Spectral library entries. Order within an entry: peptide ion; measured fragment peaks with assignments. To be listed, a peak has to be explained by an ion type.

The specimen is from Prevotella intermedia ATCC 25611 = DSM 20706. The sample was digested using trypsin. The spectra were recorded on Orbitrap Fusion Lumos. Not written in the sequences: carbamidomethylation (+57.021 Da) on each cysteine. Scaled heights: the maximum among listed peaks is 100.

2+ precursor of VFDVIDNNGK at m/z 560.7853
mass 84.0804 ab 4 ion immonium K-17
mass 86.0961 ab 16 ion immonium L/I
mass 120.0804 ab 79 ion immonium F
mass 129.1020 ab 16 ion y1-18
mass 130.0859 ab 3 ion y1-17
mass 147.1125 ab 8 ion y1
mass 186.1236 ab 3 ion y2-18
mass 187.1075 ab 12 ion y2-17
mass 204.1340 ab 7 ion y2
mass 215.1024 ab 6 ion int DV
mass 219.1490 ab 100 ion a2
mass 230.0771 ab 3 ion int DN
mass 235.1076 ab 6 ion int FD-28
mass 247.1440 ab 26 ion b2
mass 263.1025 ab 14 ion int FD
mass 301.1504 ab 8 ion y3-17
mass 318.1768 ab 14 ion y3
mass 328.1870 ab 3 ion int DVI
mass 343.1606 ab 3 ion int IDN
mass 362.1708 ab 59 ion b3
mass 401.1412 ab 3 ion int DNNG
mass 415.1937 ab 9 ion y4-17
mass 432.2201 ab 27 ion y4
mass 433.2452 ab 5 ion a4
mass 461.2408 ab 3 ion b4
mass 530.2205 ab 10 ion y5-17
mass 547.2466 ab 45 ion y5
mass 642.3207 ab 3 ion y6-18
mass 643.3039 ab 9 ion y6-17
mass 660.3303 ab 58 ion y6
mass 742.3750 ab 3 ion y7-17
mass 759.3985 ab 26 ion y7
mass 856.4156 ab 3 ion y8-18
mass 857.3987 ab 10 ion y8-17
mass 874.4251 ab 60 ion y8
mass 1021.4918 ab 14 ion y9
mass 1022.4952 ab 15 ion y9 13C
Est. probability: 0.99

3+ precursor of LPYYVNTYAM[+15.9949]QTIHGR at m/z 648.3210
mass 110.0710 ab 25 ion immonium H
mass 136.0754 ab 100 ion immonium Y
mass 175.1187 ab 26 ion y1
mass 183.1489 ab 27 ion a2
mass 211.1438 ab 26 ion b2
mass 232.1402 ab 47 ion y2
mass 369.1991 ab 58 ion y3
mass 409.2190 ab 57 ion int TIHG
mass 424.1863 ab 46 ion int PYY
mass 482.2830 ab 30 ion y4
mass 583.3303 ab 61 ion y5
mass 610.6259 ab 13 ion y15^3
mass 610.9592 ab 17 ion y15^3 13C
mass 654.3100 ab 42 ion y11^2
mass 694.3637 ab 13 ion y6-17
mass 703.8444 ab 24 ion y12^2
mass 711.3890 ab 63 ion y6
mass 785.3759 ab 32 ion y13^2
mass 1307.6105 ab 40 ion y11
Est. probability: 0.99

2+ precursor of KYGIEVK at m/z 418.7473
mass 84.0804 ab 100 ion immonium K-17
mass 86.0961 ab 15 ion immonium L/I
mass 101.1070 ab 7 ion a1
mass 102.0546 ab 4 ion immonium E
mass 129.1019 ab 87 ion y1-18
mass 130.0859 ab 21 ion y1-17
mass 136.0754 ab 9 ion immonium Y
mass 143.1177 ab 5 ion int GI-28
mass 147.1125 ab 34 ion y1
mass 171.1125 ab 12 ion int GI
mass 221.0919 ab 3 ion int YG
mass 228.1703 ab 4 ion y2-18
mass 243.1339 ab 5 ion int IE
mass 246.1810 ab 34 ion y2
mass 264.1710 ab 2 ion a2
mass 274.1553 ab 2 ion b2-18
mass 275.1389 ab 4 ion b2-17
mass 292.1650 ab 2 ion b2
mass 300.1552 ab 19 ion int GIE
mass 332.1601 ab 2 ion b3-17
mass 334.1759 ab 9 ion int YGI
mass 357.2129 ab 11 ion y3-18
mass 375.2236 ab 8 ion y3
mass 399.2233 ab 3 ion int GIEV
mass 410.2337 ab 5 ion precursor-17^2
mass 434.2754 ab 3 ion a4
mass 445.2411 ab 2 ion b4-17
mass 462.2708 ab 4 ion b4
mass 463.2185 ab 14 ion int YGIE
mass 488.3055 ab 2 ion y4
mass 545.3289 ab 25 ion y5
mass 563.3224 ab 2 ion a5
mass 574.2859 ab 5 ion b5-17
mass 591.3141 ab 6 ion b5
mass 662.3881 ab 3 ion a6
mass 690.3793 ab 2 ion b6
mass 708.3918 ab 40 ion y6
Est. probability: 0.99

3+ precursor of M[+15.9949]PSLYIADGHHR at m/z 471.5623
mass 110.0709 ab 26 ion immonium H
mass 136.0754 ab 74 ion immonium Y
mass 173.1281 ab 15 ion int SL-28
mass 175.1187 ab 68 ion y1
mass 181.0969 ab 30 ion b2-64
mass 185.0918 ab 11 ion int PS
mass 201.1232 ab 10 ion int SL
mass 225.1221 ab 17 ion y3^2
mass 245.0951 ab 15 ion b2
mass 249.1596 ab 36 ion int LY-28
mass 253.6326 ab 39 ion y4^2
mass 277.1542 ab 14 ion int LY
mass 280.1652 ab 14 ion int PSL-18
mass 298.1760 ab 10 ion int PSL
mass 311.1459 ab 12 ion y5^2
mass 312.1777 ab 41 ion y2
mass 346.6646 ab 33 ion y6^2
mass 364.1865 ab 10 ion int SLY
mass 403.2065 ab 23 ion y7^2
mass 449.2366 ab 13 ion y3
mass 450.2304 ab 20 ion precursor-64^3
mass 461.2397 ab 8 ion int PSLY
mass 484.7383 ab 21 ion y8^2
mass 506.2578 ab 71 ion y4
mass 544.2765 ab 34 ion b5-64
mass 608.2744 ab 9 ion b5
mass 621.2847 ab 58 ion y5
mass 657.3595 ab 17 ion b6-64
mass 674.3114 ab 8 ion y6-18
mass 692.3215 ab 100 ion y6
mass 805.4053 ab 34 ion y7
mass 843.4236 ab 7 ion b8-64
mass 968.4671 ab 18 ion y8
Est. probability: 0.99

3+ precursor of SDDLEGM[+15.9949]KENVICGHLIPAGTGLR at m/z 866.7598
mass 110.0709 ab 15 ion immonium H
mass 167.0924 ab 5 ion int GH-28
mass 175.1186 ab 5 ion y1
mass 195.0874 ab 2 ion int GH
mass 203.0661 ab 7 ion b2
mass 308.1715 ab 2 ion int GHL
mass 318.0929 ab 30 ion b3
mass 355.1179 ab 4 ion int CGH
mass 403.1812 ab 4 ion a4
mass 431.1766 ab 4 ion b4
mass 468.2022 ab 3 ion int ICGH
mass 503.2932 ab 2 ion y5
mass 542.2093 ab 2 ion b5-18
mass 560.2194 ab 3 ion b5
mass 626.3347 ab 3 ion y12^2
mass 653.3699 ab 3 ion y7-18
mass 654.3568 ab 5 ion y7-17
mass 671.3829 ab 100 ion y7
mass 784.4660 ab 38 ion y8
mass 845.4257 ab 15 ion precursor-64^3
mass 851.3622 ab 7 ion b15^2
mass 897.5499 ab 24 ion y9
mass 907.9037 ab 5 ion b16^2
mass 908.4042 ab 7 ion b16^2 13C
mass 918.0018 ab 4 ion y17^2
mass 918.5012 ab 5 ion y17^2 13C
mass 964.4440 ab 3 ion b17^2
mass 988.0298 ab 3 ion y19-64^2
mass 1020.0281 ab 2 ion y19^2
mass 1020.5303 ab 4 ion y19^2 13C
mass 1034.6099 ab 6 ion y10
mass 1091.6289 ab 9 ion y11
mass 1135.4547 ab 3 ion b10
mass 1170.5237 ab 4 ion b11-64
mass 1234.5182 ab 5 ion b11
mass 1251.6580 ab 14 ion y12
mass 1364.7430 ab 7 ion y13
mass 1500.6603 ab 2 ion b14-64
mass 1564.6605 ab 3 ion b14
Est. probability: 0.99

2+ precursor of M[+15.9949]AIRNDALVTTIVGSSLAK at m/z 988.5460
mass 129.1020 ab 18 ion y1-18
mass 130.0860 ab 15 ion y1-17
mass 147.1127 ab 28 ion y1
mass 200.1396 ab 9 ion y2-18
mass 201.1236 ab 6 ion y2-17
mass 218.1501 ab 38 ion y2
mass 331.2343 ab 18 ion y3
mass 418.2672 ab 15 ion y4
mass 500.7675 ab 25 ion b9^2
mass 505.2979 ab 15 ion y5
mass 542.2855 ab 25 ion b10-18^2
mass 551.2910 ab 6 ion b10^2
mass 562.3203 ab 41 ion y6
mass 592.8096 ab 34 ion b11-18^2
mass 649.3518 ab 29 ion b12-18^2
mass 653.3381 ab 22 ion b6-64
mass 661.3895 ab 21 ion y7
mass 717.3376 ab 15 ion b6
mass 788.3771 ab 11 ion b7
mass 837.4585 ab 10 ion b8-64
mass 875.5237 ab 8 ion y9
mass 901.4575 ab 33 ion b8
mass 936.5299 ab 16 ion b9-64
mass 956.5485 ab 100 ion precursor-64^2
mass 976.5731 ab 10 ion y10
mass 979.5356 ab 8 ion precursor-18^2
mass 1000.5255 ab 23 ion b9
mass 1083.5604 ab 8 ion b10-18
mass 1138.6228 ab 14 ion b11-64
mass 1184.6124 ab 13 ion b11-18
mass 1202.6178 ab 10 ion b11
mass 1251.7048 ab 16 ion b12-64
mass 1315.7111 ab 9 ion b12
mass 1316.7100 ab 10 ion b12 13C
mass 1350.7728 ab 15 ion b13-64
Est. probability: 0.99